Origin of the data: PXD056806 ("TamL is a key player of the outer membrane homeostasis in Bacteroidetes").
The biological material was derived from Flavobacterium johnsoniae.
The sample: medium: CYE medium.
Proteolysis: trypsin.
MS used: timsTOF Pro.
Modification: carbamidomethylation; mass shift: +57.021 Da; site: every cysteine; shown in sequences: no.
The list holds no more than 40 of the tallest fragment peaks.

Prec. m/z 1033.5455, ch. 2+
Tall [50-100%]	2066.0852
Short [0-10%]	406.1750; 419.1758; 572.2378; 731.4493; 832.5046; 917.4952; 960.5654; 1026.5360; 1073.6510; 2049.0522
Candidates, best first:
  GNAYGMANTLLQTAFLRPK, probability 90%
Monoisotopic mass: 2065.0779 Da; Precursor mass error: -0.7 ppm; Intensity explained: 92%; Cleavages seen: 5 of 18; Precursor neutral mass: 2065.076 Da; Residues the ladder does not order: G1-Y4, G5-L10, A14-K19
Identified fragments:
mz,ion
406.1750,b4
731.4493,y6
832.5046,y7
960.5654,y8
1073.6510,y9
2066.0852,p